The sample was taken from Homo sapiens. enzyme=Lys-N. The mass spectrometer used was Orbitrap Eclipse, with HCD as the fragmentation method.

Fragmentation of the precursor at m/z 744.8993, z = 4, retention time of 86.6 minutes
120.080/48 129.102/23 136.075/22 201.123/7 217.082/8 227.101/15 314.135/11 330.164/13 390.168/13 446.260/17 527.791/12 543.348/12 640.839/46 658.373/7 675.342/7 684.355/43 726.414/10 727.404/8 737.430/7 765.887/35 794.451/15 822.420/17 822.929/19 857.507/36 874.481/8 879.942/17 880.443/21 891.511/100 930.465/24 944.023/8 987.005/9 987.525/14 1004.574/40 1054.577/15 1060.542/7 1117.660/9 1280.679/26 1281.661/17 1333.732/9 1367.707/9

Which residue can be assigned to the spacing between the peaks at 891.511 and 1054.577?
The residue mass of tyrosine (Y) is 163.063, which matches the gap of 163.066.

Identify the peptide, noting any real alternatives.
KSTLINSLFLTDLYSPEYPGPSHRIK
Posterior probability: 99%

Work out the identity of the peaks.
Imm-F 120.080, y_1-H2O 129.102, Imm-Y 136.075, int(SL) 201.123, int(TD) 217.082, int(PE) 227.101, int(SPE) 314.135, int(LTD) 330.164, int(PEY) 390.168, y_8(2+) 446.260, y_9(2+) 527.791, b_5 543.348, y_11(2+) 640.839, y_12(2+) 684.355, b_7-H2O 726.414, y_13(2+) 765.887, b_8 857.507, y_8-NH3 874.481, y_15(2+) 879.942, y_15(2+) M+1 880.443, y_8 891.511, y_16(2+) 930.465, y_17(2+) 987.005, b_9 1004.574, y_9 1054.577, y_18(2+) 1060.542, b_10 1117.660, y_11 1280.679, b_12 1333.732, y_12 1367.707

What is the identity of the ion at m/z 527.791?
m/z 527.791 is y_9(2+): the last 9 residues (YPGPSHRIK), charge 2+.

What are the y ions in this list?
y8, y9, y11, y12, y13, y15, y16, y17 and y18.

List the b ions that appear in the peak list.
b5, b8, b9, b10 and b12.